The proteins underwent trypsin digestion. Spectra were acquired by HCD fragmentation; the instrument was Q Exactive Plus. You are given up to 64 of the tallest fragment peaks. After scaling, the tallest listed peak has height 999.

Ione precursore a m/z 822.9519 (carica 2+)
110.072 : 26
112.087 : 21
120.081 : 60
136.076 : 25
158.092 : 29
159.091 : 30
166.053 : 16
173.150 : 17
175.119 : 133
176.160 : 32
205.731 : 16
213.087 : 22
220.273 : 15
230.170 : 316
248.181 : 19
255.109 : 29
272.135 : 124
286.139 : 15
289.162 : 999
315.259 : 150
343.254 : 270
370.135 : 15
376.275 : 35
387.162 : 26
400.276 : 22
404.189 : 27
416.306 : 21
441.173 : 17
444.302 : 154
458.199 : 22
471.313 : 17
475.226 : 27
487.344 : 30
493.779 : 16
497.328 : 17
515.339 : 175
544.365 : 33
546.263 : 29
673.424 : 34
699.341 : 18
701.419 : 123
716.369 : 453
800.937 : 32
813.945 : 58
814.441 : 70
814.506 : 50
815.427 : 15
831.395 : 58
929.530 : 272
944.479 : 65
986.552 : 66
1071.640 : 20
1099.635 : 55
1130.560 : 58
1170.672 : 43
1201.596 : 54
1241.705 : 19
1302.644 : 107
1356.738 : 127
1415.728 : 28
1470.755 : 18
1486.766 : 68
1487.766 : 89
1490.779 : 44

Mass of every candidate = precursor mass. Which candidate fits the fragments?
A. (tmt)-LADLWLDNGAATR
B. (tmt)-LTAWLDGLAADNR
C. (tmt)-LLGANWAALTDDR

Option B. In terms of matched b and y ions, the counts are 4 for A, 22 for B and 4 for C.

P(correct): 0.99
Fragment ions: 175.119 [y1] | 289.162 [y2] | 404.189 [y3] | 475.226 [y4] | 546.263 [y5] | 716.369 [y7] | 831.395 [y8] | 944.479 [y9] | 1130.560 [y10] | 1201.596 [y11] | 1302.644 [y12] | 343.254 [b1] | 444.302 [b2] | 515.339 [b3] | 701.419 [b4] | 814.506 [b5] | 929.530 [b6] | 986.552 [b7] | 1099.635 [b8] | 1170.672 [b9] | 1241.705 [b10] | 1356.738 [b11] | 158.092 [y1-NH3] | 272.135 [y2-NH3] | 387.162 [y3-NH3] | 458.199 [y4-NH3] | 699.341 [y7-NH3] | 497.328 [b3-H2O] | 315.259 [a1] | 416.306 [a2] | 487.344 [a3] | 673.424 [a4] | 1071.640 [a8] | 813.945 [prec-H2O++] | 814.441 [prec-NH3++] | 286.139 [internal LDG] | 112.087 [immonium R-NH3] | 159.091 [immonium W] | 230.170 [tag ion]